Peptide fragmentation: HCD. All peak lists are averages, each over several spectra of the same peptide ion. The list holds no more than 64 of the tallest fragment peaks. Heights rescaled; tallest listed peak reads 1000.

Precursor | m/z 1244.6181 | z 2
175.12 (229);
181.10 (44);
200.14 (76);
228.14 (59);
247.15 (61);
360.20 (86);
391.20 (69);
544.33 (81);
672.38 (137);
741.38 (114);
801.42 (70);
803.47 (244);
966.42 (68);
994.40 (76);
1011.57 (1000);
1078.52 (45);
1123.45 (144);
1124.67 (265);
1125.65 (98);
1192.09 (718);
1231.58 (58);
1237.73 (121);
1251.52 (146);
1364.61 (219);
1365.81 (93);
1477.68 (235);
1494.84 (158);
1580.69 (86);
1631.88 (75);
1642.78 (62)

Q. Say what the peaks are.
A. y1 at 175.12 | internal IN-CO at 200.14 | internal IN at 228.14 | b2 at 247.15 | y3 at 360.20 | y5 at 544.33 | y6 at 672.38 | y7 at 801.42 | a8 at 966.42 | b8 at 994.40 | y9 at 1011.57 | b9 at 1123.45 | y10 at 1124.67 | y11 at 1237.73 | b10 at 1251.52 | b11 at 1364.61 | y12 at 1365.81 | b12 at 1477.68 | y13 at 1494.84 | y14 at 1631.88

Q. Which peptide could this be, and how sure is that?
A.
  VFFTC(+57.02)DSHEQLLPLEQAINAR 0.99

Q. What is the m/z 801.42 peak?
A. The peak at m/z 801.42 is assigned to y7, which represents the last 7 residues (EQAINAR), charge 1+.

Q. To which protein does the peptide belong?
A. Pyridoxal phosphate phosphatase YigL (yigL, P27848), residues 147 to 167.

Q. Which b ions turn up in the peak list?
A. b2, b8, b9, b10, b11 and b12.

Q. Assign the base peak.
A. m/z: 1011.57 | Ion: y9 | Description: the last 9 residues (PLEQAINAR), charge 1+